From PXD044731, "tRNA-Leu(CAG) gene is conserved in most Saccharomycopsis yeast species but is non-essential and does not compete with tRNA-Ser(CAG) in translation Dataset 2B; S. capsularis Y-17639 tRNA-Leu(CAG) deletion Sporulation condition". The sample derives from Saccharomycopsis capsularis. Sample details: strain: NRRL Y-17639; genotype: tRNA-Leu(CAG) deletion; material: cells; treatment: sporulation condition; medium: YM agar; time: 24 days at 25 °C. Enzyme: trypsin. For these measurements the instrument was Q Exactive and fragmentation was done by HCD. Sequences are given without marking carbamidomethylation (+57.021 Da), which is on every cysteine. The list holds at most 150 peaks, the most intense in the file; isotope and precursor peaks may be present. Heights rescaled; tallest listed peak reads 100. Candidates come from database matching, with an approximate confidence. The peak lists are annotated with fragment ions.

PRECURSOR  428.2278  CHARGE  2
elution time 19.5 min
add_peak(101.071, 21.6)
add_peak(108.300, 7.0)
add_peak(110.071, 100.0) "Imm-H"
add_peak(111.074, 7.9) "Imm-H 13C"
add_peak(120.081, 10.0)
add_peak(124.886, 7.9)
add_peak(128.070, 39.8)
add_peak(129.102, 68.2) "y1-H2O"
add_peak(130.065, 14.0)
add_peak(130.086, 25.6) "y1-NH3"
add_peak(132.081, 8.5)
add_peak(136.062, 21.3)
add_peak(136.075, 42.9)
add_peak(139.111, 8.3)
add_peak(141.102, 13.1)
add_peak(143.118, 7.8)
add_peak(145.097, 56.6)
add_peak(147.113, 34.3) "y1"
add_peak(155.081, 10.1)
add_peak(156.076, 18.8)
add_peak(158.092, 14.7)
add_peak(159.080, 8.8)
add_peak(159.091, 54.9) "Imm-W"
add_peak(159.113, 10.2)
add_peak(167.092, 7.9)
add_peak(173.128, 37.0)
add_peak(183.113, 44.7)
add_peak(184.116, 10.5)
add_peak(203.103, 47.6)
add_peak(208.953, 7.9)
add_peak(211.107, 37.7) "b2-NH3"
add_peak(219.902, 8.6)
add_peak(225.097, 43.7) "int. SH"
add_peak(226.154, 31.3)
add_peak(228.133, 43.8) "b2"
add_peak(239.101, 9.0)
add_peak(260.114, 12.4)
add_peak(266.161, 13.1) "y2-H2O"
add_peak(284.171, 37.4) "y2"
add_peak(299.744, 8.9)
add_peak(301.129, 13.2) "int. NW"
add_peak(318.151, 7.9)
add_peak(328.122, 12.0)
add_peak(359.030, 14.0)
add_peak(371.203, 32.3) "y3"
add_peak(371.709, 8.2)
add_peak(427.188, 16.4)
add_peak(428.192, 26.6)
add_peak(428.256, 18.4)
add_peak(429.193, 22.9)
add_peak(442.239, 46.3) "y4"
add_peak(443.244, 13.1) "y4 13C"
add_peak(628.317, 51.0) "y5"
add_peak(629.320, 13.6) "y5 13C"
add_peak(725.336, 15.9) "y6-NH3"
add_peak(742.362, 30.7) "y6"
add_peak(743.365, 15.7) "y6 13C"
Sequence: LNWASHK - very high, 99%
PTMs: none; Calculated monoisotopic mass: 854.4399 Da; Precursor error: +1.4 ppm; Intensity explained: 51%; Bond coverage: 6 of 6; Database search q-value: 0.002; Protein match: Pub1 protein (DASC09_029160, A0AAV5QLM4); Location: 226-232; Neutral mass: 854.441 Da; Stretches of unproven order: none